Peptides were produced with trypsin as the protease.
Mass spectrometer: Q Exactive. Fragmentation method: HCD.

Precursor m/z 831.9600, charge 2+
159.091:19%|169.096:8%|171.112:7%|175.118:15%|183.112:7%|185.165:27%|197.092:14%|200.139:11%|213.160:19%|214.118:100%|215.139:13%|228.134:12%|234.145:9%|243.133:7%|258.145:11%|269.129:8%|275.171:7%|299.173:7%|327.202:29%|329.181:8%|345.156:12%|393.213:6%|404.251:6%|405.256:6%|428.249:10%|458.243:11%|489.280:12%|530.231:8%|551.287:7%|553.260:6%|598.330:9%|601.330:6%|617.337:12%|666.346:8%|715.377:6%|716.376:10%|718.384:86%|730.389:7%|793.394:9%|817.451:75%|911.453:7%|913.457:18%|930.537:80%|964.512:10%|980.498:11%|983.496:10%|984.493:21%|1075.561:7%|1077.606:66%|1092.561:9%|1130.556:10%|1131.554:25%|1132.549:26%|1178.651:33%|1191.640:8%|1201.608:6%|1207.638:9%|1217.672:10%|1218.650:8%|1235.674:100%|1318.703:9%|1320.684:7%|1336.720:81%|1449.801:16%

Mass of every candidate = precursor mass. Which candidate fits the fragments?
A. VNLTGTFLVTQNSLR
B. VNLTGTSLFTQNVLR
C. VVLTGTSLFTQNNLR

The answer is A. In terms of matched b and y ions, the counts are 14 for A, 9 for B and 2 for C.

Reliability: very high, 99%
Peak labels: y1 175.118; y4 489.280; y5 617.337; y6 718.384; y7 817.451; y8 930.537; y9 1077.606; y10 1178.651; y11 1235.674; y12 1336.720; y13 1449.801; b2 214.118; b3 327.202; b4 428.249; y11-H2O 1217.672; y11-NH3 1218.650; y12-H2O 1318.703; b2-NH3 197.092; b7-H2O 715.377; internal-LV-CO 185.165; internal-NL-CO 200.139; internal-LV 213.160; internal-LT 215.139; internal-NL 228.134; internal-NLT 329.181